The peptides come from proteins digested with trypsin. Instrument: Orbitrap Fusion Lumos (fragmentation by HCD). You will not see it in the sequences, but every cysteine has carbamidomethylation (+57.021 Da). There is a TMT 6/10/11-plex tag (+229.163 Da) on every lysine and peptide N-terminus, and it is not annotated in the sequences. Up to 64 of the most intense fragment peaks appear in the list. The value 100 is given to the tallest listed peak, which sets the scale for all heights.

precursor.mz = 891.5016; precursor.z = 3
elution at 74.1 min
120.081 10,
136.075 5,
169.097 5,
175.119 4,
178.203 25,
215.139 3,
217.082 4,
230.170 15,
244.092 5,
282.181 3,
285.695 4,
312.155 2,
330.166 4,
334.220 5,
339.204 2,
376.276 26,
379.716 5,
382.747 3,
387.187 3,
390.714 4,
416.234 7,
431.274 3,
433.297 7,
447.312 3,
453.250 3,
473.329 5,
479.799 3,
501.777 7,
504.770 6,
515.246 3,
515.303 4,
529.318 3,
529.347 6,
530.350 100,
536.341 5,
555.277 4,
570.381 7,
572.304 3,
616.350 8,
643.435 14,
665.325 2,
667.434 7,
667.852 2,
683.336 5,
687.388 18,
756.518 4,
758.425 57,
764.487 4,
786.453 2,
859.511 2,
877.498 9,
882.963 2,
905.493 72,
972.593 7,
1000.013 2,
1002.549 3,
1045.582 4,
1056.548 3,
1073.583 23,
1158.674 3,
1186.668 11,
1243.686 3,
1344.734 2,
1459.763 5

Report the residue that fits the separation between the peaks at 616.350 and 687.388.
Observed difference: 71.038. Matching residue: alanine (A). Residue mass: 71.037.

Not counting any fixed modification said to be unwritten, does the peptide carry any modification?
Modifications to report: none.

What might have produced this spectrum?
ADVTAAFPALGTDQISELIPGK
Reliability: 99%
Other contenders: none in contention

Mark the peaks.
F immonium 120.081
PA internal 169.097
TD internal 217.082
whole tag 230.170
DQ internal 244.092
PAL internal 282.181
ISE-H2O internal 312.155
ISE internal 330.166
PALG internal 339.204
y1 376.276
DVTA internal 387.187
b2 416.234
y2 433.297
b3 515.303
y3 530.350
PALGTD internal 555.277
b4 616.350
y4 643.435
b5 687.388
y5 756.518
b6 758.425
a7 877.498
b7 905.493
y7 972.593
b8 1002.549
a9 1045.582
b9 1073.583
a10 1158.674
b10 1186.668
b11 1243.686
b12 1344.734
b13 1459.763